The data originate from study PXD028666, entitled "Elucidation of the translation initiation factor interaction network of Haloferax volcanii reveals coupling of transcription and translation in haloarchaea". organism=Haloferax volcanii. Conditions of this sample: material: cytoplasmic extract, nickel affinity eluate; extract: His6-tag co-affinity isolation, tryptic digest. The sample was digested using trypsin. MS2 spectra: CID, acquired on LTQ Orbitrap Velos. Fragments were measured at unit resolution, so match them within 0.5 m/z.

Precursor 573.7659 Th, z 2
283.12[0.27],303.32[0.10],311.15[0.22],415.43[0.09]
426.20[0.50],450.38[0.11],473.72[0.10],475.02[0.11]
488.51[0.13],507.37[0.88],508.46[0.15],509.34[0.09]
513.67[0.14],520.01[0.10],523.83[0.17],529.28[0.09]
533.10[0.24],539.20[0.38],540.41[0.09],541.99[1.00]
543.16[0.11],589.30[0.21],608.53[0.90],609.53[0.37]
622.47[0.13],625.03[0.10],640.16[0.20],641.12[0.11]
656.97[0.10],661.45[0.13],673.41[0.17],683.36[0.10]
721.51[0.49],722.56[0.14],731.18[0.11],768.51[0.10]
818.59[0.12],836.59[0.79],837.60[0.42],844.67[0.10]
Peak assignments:
303.32,y2 +QR
450.38,y3 +F
507.37,y4 +G
608.53,y5 +T
721.51,y6 +L
836.59,y7 +D
311.15,b2 +M[Oxidation]Y
426.20,b3 +D
539.20,b4 +L
640.16,b5 +T
622.47,b5-H2O
283.12,a2
508.46,y4+i
609.53,y5+i
722.56,y6+i
837.60,y7+i
Call: M[Oxidation]YDLTGFQR 0.99
PTMs: oxidation on M1
Precursor mass error: -0.3 ppm
Explained intensity: 61%
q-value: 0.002